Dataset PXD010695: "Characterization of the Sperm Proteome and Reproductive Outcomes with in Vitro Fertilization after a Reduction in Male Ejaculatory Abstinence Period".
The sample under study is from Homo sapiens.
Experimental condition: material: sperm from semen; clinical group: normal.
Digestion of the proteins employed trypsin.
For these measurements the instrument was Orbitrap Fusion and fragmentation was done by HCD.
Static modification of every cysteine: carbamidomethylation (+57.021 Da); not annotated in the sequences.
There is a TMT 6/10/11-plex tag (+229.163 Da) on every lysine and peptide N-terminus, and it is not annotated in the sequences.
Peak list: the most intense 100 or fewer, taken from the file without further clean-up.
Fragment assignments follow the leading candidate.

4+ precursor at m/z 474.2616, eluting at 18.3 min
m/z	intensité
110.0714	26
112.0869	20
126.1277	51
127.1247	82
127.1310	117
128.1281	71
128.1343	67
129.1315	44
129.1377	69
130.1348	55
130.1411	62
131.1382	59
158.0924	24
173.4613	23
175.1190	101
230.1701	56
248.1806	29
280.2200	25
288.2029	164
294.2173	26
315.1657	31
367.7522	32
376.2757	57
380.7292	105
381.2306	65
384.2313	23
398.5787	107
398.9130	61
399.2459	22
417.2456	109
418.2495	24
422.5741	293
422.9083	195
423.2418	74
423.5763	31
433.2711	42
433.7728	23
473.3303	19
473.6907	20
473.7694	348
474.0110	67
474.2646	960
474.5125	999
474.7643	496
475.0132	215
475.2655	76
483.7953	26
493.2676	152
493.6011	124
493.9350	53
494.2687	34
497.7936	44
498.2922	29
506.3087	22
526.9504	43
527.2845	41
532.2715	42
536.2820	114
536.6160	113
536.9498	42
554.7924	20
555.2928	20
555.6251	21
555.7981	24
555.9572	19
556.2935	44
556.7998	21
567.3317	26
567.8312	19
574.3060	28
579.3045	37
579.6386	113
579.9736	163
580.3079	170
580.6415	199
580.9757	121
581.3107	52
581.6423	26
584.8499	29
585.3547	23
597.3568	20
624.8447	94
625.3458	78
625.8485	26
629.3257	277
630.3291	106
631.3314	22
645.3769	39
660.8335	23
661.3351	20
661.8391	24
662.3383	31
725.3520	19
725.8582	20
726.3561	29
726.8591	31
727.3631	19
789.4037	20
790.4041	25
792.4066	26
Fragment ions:
immonium R-NH3: 112.0869
reporter: 126.1277
reporter: 127.1247
reporter: 127.1310
reporter: 128.1281
reporter: 128.1343
reporter: 129.1315
reporter: 129.1377
reporter: 130.1348
reporter: 130.1411
reporter: 131.1382
y1-NH3+: 158.0924
y1+: 175.1190
cleaved tag: 230.1701
y2+: 288.2029
b1++: 294.2173
y5++: 315.1657
b2++: 367.7522
b5+++: 384.2313
y3+: 417.2456
y3+ iso1: 418.2495
b6+++: 422.5741
b6+++ iso1: 422.9083
b6+++ iso2: 423.2418
b6+++ iso3: 423.5763
b3++: 433.2711
b3++ iso1: 433.7728
parent++++: 474.2646
parent++++ iso1: 474.5125
parent++++ iso2: 474.7643
parent++++ iso3: 475.0132
b8+++: 493.2676
b8+++ iso1: 493.6011
b8+++ iso2: 493.9350
b8+++ iso3: 494.2687
b4++: 497.7936
b4++ iso1: 498.2922
y4+: 532.2715
b9+++: 536.2820
b9+++ iso1: 536.6160
b9+++ iso2: 536.9498
b5-NH3++: 567.3317
b5-NH3++ iso1: 567.8312
b6-NH3++: 624.8447
b6-NH3++ iso1: 625.3458
b6-NH3++ iso2: 625.8485
y5+: 629.3257
y5+ iso1: 630.3291
y5+ iso2: 631.3314
Possible identities: {"KFMERDPDELR": 0.99}
Modifications: only the fixed ones
Chemical formula: C77[13C]8H138N20[15N]2O24S
Matched intensity: 69%
Protein: Ubiquitin carboxyl-terminal hydrolase isozyme L3 (UCHL3, P15374)
Protein positions: 211-221
Precursor neutral mass: 1893.017 Da